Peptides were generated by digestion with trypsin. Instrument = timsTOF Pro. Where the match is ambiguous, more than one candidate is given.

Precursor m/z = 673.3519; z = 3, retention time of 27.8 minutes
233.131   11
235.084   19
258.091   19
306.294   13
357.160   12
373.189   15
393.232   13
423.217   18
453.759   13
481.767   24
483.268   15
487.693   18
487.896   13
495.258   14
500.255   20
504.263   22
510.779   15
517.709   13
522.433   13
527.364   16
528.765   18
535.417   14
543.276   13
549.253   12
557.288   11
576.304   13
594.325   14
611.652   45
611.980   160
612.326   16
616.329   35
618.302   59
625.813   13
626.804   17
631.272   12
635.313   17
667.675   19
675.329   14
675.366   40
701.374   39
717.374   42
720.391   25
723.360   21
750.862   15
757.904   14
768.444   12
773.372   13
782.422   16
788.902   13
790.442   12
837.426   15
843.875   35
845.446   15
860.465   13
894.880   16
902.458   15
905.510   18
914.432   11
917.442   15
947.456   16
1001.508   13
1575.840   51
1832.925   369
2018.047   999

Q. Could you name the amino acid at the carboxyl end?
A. R = arginine.

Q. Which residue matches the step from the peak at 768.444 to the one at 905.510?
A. They sit 137.066 apart, and that matches histidine (H) (residue mass 137.059).

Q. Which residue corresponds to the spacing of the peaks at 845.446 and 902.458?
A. For a gap of 57.012, the match is glycine (G), with residue mass 57.021.

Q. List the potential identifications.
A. GKPC(cam)VILHGGPGGAVNPTMR
Chance of being right: 99%
Not ruled out: nothing close

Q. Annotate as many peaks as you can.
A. internal-PC(cam)V 357.160, internal-C(cam)VI 373.189, y8++ 423.217, b9++ 481.767, y10++ 500.255, y4 504.263, y11++ 528.765, y12++ 557.288, y18+++ 611.652, y5 618.302, y13++ 625.813, p-NH3+++ 667.675, y6 717.374, internal-PC(cam)VILH 720.391, b16++ 757.904, b7 768.444, y8 845.446, y9 902.458, b8 905.510, y16 1575.840, y18 1832.925, p 2018.047